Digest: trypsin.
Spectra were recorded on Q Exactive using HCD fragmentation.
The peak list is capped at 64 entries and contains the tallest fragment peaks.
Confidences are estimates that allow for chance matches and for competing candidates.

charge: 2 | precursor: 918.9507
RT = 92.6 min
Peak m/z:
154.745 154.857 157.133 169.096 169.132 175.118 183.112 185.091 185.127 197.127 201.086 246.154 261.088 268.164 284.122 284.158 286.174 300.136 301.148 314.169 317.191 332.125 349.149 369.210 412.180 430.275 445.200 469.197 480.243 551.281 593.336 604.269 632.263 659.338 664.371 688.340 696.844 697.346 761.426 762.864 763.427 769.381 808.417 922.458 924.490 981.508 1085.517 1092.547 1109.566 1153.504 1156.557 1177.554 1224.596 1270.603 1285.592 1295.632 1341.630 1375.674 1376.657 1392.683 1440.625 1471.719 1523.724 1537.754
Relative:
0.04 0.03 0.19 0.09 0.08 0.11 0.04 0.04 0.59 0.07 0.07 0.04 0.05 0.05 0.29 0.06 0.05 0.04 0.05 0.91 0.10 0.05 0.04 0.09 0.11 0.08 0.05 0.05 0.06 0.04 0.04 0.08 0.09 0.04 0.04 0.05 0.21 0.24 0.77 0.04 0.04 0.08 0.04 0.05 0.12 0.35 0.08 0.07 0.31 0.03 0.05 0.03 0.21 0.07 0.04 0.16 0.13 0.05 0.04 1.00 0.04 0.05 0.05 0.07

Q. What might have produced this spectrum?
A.
1. LAEMPADQGYPAYLAAR (near certain, 99%)

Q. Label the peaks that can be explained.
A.
157.13 → a2
169.10 → int(PA)
175.12 → y1
185.13 → b2
201.09 → int(AE)
246.15 → y2
261.09 → int(EM)
284.12 → int(PAD)
286.17 → a3
300.14 → int(MPA)
314.17 → b3
317.19 → y3
332.13 → int(AEM)
349.15 → int(QGY)
412.18 → int(PADQ)
430.28 → y4
593.34 → y5
632.26 → int(PADQGY)
664.37 → y6
696.84 → y13(2+)
697.35 → y13(2+) M+1
761.43 → y7
924.49 → y8
981.51 → y9
1092.55 → y10-17
1109.57 → y10
1224.60 → y11
1295.63 → y12
1392.68 → y13
1523.72 → y14

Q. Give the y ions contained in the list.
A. y1, y2, y3, y4, y5, y6, y7, y8, y9, y10, y11, y12, y13 and y14.

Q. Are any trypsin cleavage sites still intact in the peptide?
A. None.

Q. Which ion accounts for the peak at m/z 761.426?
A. What appears at m/z 761.426 is y7, namely the last 7 residues (PAYLAAR), charge 1+.

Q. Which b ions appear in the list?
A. b2 and b3.